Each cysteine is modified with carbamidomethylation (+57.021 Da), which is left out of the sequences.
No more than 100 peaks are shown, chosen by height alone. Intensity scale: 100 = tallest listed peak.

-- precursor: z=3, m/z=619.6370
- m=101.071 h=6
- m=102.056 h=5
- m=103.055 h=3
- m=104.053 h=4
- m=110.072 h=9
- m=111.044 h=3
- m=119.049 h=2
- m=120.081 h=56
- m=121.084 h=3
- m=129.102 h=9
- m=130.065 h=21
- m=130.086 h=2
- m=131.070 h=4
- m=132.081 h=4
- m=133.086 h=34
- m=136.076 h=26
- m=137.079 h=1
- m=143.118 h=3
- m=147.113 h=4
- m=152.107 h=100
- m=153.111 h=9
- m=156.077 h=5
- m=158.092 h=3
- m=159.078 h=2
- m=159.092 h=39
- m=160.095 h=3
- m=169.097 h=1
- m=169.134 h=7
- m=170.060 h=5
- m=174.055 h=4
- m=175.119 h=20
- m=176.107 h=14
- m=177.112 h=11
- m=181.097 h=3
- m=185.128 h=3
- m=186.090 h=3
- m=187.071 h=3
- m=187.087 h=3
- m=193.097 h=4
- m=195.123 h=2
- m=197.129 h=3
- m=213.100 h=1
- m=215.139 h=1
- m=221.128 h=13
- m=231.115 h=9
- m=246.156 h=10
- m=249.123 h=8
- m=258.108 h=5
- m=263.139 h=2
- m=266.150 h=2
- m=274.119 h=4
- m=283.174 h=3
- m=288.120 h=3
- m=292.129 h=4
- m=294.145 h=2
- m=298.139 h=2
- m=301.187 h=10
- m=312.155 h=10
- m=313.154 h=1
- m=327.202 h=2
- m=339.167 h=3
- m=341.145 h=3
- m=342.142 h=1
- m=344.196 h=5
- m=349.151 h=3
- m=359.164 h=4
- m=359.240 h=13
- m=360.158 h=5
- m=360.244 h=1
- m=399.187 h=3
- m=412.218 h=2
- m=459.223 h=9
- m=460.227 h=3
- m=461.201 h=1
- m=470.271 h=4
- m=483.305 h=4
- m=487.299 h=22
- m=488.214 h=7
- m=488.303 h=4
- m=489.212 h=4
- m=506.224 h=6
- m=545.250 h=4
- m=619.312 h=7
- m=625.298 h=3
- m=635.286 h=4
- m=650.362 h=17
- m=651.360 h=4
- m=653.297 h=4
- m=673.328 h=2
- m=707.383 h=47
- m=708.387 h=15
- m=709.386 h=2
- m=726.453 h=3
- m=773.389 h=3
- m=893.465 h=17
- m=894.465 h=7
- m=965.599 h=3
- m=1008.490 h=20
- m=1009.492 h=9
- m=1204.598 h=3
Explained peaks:
101.07 Q immonium
102.06 E immonium
120.08 F immonium
121.08 F immonium isotope
136.08 Y immonium
137.08 Y immonium isotope
158.09 y1-17
159.08 int EG-28
159.09 W immonium
160.10 W immonium isotope
175.12 y1
185.13 int LA
187.07 int EG
221.13 a2
231.12 b2-18
246.16 y2
249.12 b2
258.11 int EGA
288.12 int TEG
292.13 int YQ
312.16 int K(cr)D
344.20 int FK(cr)
349.15 int GYQ
359.24 y3
360.16 b3-18
360.24 y3 isotope
459.22 int FK(cr)D
460.23 int FK(cr)D isotope
470.27 y4-17
487.30 y4
488.21 b5-18
488.30 y4 isotope
506.22 b5
625.30 a6
635.29 b6-18
650.36 y5
651.36 y5 isotope
653.30 b6
707.38 y6
708.39 y6 isotope
709.39 y6 2nd isotope
893.47 y7
894.47 y7 isotope
1008.49 y8
1009.49 y8 isotope
Best match: FTEGAFK(cr)DWGYQLAR (near certain)
Molecular formula: C88H121N21O24
Backbone bonds with an ion: 11 of 14
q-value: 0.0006
Protein: Isocitrate dehydrogenase [NADP] (icd, P08200)
Position in protein: 236-250
Measured neutral mass: 1855.889 Da
Order not fixed by the main ion series: F1-T2, E3-A5

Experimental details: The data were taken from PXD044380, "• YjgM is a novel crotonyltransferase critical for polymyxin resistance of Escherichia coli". In terms of species, the sample is from Escherichia coli. Sample details: material: whole-cell protein; genotype: wild type; extract: crotonyl-lysine peptide enrichment. The proteins had been digested by trypsin. MS/MS on Q Exactive, fragmentation by HCD.